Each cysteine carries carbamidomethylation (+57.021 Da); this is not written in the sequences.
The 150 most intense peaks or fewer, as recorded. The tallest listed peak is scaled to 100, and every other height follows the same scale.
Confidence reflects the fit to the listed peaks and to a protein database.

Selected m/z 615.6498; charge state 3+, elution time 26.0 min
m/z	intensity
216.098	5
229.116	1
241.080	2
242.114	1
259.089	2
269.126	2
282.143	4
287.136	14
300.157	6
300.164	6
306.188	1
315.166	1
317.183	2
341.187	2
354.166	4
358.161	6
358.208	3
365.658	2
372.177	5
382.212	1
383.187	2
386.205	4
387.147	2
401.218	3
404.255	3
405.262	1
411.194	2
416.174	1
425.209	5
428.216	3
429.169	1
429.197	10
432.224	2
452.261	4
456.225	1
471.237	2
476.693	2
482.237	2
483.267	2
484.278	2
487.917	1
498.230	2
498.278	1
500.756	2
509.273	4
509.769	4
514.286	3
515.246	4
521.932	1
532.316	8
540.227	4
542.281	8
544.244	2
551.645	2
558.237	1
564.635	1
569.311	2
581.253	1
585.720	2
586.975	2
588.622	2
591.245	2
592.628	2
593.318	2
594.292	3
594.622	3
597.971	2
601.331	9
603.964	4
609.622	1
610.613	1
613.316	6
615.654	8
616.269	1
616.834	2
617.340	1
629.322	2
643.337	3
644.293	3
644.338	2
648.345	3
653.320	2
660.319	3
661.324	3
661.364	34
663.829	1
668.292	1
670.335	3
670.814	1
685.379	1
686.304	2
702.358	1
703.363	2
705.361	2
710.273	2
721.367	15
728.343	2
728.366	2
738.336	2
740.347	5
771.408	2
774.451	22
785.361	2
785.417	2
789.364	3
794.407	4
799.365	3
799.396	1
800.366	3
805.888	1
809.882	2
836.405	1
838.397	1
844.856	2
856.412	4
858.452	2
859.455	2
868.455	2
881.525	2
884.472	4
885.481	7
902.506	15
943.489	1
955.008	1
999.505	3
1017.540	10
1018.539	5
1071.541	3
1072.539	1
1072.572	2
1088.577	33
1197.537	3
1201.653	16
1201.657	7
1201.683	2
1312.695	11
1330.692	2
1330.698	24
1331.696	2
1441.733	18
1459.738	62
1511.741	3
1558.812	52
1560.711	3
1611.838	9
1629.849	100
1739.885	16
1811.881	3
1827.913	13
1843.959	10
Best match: SQAVEELADQLEQTKR, probability 0.99
PTMs: none
Elemental formula: C76H129N23O30
Mass error: +0.0 ppm
Bond coverage: 11 of 15
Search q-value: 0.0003
Neutral mass: 1843.928 Da
Cleavage: one end was not made by the enzyme
Annotated peaks:
216.098: b2
269.126: b3-H2O
282.143: AVE-H2O internal
287.136: b3
300.157: AVE internal
354.166: EEL-H2O internal
358.161: VEE internal
358.208: a4
372.177: EEL internal
386.205: b4
428.216: QAVE internal
429.197: AVEE internal
500.756: y8-NH3^2+
509.273: y8^2+
515.246: b5
532.316: y4
601.331: y10^2+
615.654: p^3+
644.293: b6
661.364: y5
721.367: y12-H2O^2+
740.347: b7-NH3
771.408: y13-NH3^2+
774.451: y6
885.481: y7-NH3
902.506: y7
1017.540: y8
1018.539: y8 iso1
1071.541: y9-NH3
1072.539: y9-NH3 iso1
1088.577: y9
1201.653: y10
1312.695: y11-H2O
1330.698: y11
1331.696: y11 iso1
1441.733: y12-H2O
1459.738: y12
1558.812: y13
1611.838: y14-H2O
1629.849: y14
1739.885: y15-H2O

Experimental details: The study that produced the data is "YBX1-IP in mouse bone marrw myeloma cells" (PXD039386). The material is from Mus musculus. Recorded for this sample: material: bone marrow myeloma cells; treatment: immunoprecipitation with anti-YBX1 antibody; extract: YBX1 immunoprecipitate, in-gel trypsin digest. Proteins were subjected to digestion with trypsin. Acquisition details: instrument Q Exactive HF, fragmentation CID.